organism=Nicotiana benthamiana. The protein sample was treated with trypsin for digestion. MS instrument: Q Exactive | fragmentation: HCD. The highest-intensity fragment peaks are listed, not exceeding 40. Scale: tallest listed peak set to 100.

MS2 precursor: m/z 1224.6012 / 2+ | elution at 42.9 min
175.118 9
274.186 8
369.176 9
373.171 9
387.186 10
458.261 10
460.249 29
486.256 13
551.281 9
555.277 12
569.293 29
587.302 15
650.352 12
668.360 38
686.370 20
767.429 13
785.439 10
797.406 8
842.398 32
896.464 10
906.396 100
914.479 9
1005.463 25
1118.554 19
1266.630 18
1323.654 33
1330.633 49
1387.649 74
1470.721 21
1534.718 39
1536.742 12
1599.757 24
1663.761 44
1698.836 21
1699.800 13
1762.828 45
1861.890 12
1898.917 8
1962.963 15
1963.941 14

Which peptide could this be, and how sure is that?
1. LGSEVTVVEFGPDIVPSM[Oxidation]DGEVR (very high, 99%)

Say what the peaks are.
[(175.118, "y1"), (274.186, "y2"), (369.176, "b4-H2O"), (373.171, "GSEV internal"), (387.186, "b4"), (458.261, "a5"), (460.249, "y4"), (486.256, "b5"), (569.293, "b6-H2O"), (587.302, "b6"), (668.360, "b7-H2O"), (686.370, "b7"), (767.429, "b8-H2O"), (785.439, "b8"), (842.398, "y8-CH4SO"), (896.464, "b9-H2O"), (906.396, "y8"), (914.479, "b9"), (1005.463, "y9"), (1266.630, "y12-CH4SO"), (1323.654, "y13-CH4SO"), (1387.649, "y13"), (1470.721, "y14-CH4SO"), (1534.718, "y14"), (1599.757, "y15-CH4SO"), (1663.761, "y15"), (1698.836, "y16-CH4SO"), (1762.828, "y16"), (1861.890, "y17")]